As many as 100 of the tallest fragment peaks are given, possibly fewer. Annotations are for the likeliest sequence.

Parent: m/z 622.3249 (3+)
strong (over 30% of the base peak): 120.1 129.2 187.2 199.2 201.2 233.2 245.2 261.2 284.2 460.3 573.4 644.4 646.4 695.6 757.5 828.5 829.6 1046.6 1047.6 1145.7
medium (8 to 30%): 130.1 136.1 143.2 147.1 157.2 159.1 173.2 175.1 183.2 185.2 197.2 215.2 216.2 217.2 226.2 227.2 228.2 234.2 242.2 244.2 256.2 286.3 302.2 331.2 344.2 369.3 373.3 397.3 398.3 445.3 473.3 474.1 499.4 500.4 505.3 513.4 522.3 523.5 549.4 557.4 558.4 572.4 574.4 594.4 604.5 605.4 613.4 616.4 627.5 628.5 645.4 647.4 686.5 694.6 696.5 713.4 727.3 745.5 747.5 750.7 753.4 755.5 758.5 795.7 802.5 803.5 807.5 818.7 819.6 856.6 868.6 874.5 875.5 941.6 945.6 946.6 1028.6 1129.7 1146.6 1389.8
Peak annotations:
mz,ion
147.1,y1+
398.3,y3+
499.4,y4+
646.4,y5+
745.5,y6+
373.3,y6++
874.5,y7+
945.6,y8+
473.3,y8++
1046.6,y9+
1145.7,y10+
1389.8,y12+
695.6,y12++
261.2,b2+
819.6,b7+
129.2,y1-H2O+
233.2,a2+
573.4,b5+ or y10++
616.4,precursor-H2O+++
120.1,Imm-F
647.4,y5+ isotope
875.5,y7+ isotope
946.6,y8+ isotope
1047.6,y9+ isotope
1146.6,y10+ isotope
Matches:
- FLSQPFVTAEVFTGH[Carbamidomethyl]K (55%)

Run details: The biological material was derived from Exaiptasia diaphana. The study asks how the identity of the dinoflagellate symbiont (native Breviolum minutum versus non-native Symbiodinium microadriaticum or Durusdinium trenchii) shapes the host proteome and metabolome response of the anemone Aiptasia to heat stress. Inoculated anemones were kept at control temperature or ramped to 32 °C, with 5 replicate jars per symbiont and temperature, and the host fraction was analysed. Sample details: material: host tissue fraction (symbionts removed). Proteolysis: trypsin. Fragmentation: HCD; instrument: Orbitrap Fusion Lumos. Fragments were measured at unit resolution, so match them within 0.5 m/z.